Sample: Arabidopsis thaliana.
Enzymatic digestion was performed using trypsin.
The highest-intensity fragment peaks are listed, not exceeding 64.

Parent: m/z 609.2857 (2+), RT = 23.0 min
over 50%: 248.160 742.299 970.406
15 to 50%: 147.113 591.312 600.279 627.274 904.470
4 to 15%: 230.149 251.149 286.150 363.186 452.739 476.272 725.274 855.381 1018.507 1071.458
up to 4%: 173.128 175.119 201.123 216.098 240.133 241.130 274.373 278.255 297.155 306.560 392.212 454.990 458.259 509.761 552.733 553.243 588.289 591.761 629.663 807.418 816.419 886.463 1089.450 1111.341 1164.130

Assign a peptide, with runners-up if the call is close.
{"REPEDDIDTK": 0.99}

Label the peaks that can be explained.
147.113 -> y1, 230.149 -> y2-18, 248.160 -> y2, 286.150 -> b2, 363.186 -> y3, 458.259 -> y4-18, 476.272 -> y4, 600.279 -> precursor-18^2, 627.274 -> b5, 725.274 -> b6-17, 742.299 -> b6, 855.381 -> b7, 970.406 -> b8, 1071.458 -> b9